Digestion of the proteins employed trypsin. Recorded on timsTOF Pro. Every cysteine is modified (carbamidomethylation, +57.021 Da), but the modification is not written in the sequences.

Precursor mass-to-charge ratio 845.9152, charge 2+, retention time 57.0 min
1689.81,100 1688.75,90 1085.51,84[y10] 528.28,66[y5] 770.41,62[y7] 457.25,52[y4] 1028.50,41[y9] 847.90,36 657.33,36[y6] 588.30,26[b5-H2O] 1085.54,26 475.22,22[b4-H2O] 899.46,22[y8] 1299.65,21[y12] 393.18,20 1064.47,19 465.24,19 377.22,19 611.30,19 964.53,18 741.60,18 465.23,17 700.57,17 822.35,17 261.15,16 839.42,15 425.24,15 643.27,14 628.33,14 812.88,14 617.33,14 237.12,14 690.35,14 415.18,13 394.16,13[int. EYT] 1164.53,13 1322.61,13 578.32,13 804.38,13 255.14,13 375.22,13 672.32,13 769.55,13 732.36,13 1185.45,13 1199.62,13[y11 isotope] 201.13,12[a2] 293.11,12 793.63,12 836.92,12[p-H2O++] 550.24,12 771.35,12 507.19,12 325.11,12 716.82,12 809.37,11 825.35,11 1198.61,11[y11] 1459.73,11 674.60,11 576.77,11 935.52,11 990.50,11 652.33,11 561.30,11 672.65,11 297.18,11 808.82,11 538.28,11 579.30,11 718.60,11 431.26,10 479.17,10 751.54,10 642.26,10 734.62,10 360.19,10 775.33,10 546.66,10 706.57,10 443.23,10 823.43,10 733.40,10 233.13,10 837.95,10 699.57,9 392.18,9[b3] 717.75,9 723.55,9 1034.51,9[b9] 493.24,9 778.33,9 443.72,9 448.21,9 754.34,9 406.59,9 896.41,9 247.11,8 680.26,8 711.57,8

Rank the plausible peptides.
VEYTLGEELEAPGQR, probability 99%

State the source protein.
Eukaryotic translation initiation factor 4 gamma 1 (EIF4G1, F1MX04), residues 1429 to 1443.

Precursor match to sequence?
The expected m/z is 845.9178, making the error -3.0 ppm.

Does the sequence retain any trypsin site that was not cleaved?
No missed sites.

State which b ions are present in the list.
b3 and b9.